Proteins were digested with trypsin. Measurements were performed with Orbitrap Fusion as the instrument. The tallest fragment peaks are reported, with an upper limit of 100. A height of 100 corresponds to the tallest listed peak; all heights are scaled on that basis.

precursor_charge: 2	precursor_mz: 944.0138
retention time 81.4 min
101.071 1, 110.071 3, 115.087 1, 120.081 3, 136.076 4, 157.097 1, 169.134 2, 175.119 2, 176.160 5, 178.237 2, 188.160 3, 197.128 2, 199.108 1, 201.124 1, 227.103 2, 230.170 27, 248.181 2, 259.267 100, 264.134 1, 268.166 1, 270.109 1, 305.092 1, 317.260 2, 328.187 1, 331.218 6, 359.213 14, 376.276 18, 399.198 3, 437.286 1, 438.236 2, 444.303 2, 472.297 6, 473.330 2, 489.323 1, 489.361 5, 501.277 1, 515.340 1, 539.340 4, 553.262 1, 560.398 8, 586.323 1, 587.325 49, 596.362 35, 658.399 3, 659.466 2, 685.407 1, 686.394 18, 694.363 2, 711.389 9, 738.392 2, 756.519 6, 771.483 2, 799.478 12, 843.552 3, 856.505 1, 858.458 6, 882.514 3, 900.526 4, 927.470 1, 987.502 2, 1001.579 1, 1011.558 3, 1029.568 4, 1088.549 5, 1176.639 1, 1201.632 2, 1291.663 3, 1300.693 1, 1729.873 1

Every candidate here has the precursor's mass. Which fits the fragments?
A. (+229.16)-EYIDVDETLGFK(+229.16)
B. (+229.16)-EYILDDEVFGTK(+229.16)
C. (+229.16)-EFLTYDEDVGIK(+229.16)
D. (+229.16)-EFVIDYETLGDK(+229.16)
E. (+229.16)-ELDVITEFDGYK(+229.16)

E = (+229.16)-ELDVITEFDGYK(+229.16).

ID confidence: almost certain, 99%
Peak assignments:
m/z 120.08: imm(F)
m/z 136.08: imm(Y)
m/z 230.17: intact tag
m/z 328.19: int. LDV
m/z 331.22: a1
m/z 359.21: b1
m/z 376.28: y1
m/z 444.30: a2
m/z 472.30: b2
m/z 539.34: y2
m/z 587.33: b3
m/z 596.36: y3
m/z 658.40: a4
m/z 686.39: b4
m/z 694.36: y4-NH3
m/z 711.39: y4
m/z 771.48: a5
m/z 799.48: b5
m/z 858.46: y5
m/z 882.51: b6-H2O
m/z 900.53: b6
m/z 987.50: y6
m/z 1001.58: a7
m/z 1011.56: b7-H2O
m/z 1029.57: b7
m/z 1088.55: y7
m/z 1176.64: b8
m/z 1201.63: y8
m/z 1291.66: b9
m/z 1300.69: y9